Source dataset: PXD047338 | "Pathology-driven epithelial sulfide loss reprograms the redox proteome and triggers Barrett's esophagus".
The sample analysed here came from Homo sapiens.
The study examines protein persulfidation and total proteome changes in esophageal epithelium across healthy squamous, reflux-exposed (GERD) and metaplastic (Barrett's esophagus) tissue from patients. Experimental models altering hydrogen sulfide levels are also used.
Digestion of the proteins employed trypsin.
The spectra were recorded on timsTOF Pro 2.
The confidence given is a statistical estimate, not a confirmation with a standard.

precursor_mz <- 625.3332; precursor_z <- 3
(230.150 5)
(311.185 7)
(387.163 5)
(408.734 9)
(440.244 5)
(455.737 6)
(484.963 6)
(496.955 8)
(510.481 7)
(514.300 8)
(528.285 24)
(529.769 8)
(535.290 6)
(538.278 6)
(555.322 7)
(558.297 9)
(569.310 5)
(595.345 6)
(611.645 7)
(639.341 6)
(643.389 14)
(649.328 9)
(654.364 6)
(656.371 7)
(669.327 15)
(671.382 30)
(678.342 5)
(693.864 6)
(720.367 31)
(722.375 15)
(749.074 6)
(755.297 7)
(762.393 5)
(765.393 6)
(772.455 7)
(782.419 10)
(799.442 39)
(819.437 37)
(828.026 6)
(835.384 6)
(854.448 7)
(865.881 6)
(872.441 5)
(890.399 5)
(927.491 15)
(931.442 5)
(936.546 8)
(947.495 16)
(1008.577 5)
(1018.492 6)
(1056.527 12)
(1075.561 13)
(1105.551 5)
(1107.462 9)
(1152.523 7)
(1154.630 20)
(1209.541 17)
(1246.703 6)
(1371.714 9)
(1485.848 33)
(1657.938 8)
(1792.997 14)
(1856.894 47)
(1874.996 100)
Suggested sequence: RKDSAIQQQVANLQM[+15.9949]K
Confidence in the match: 0.99
Matched intensity: 40% | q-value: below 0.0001 | Source protein: Cytoplasmic dynein 1 heavy chain 1 (DYNC1H1, Q14204) | Position in protein: 1227-1242 | Protein's organism: Homo sapiens
What each peak is: 230.150 is y2-CH4SO, 455.737 is b8-NH3²⁺, 528.285 is b9²⁺, 529.769 is y9-NH3²⁺, 535.290 is y4, 538.278 is y9²⁺, 558.297 is b5, 569.310 is b10-NH3²⁺, 643.389 is a6, 649.328 is y5, 654.364 is b6-NH3, 656.371 is y6-CH4SO, 671.382 is b6, 720.367 is y6, 782.419 is b7-NH3, 799.442 is b7, 819.437 is y7, 927.491 is b8, 947.495 is y8, 1075.561 is y9, 1154.630 is b10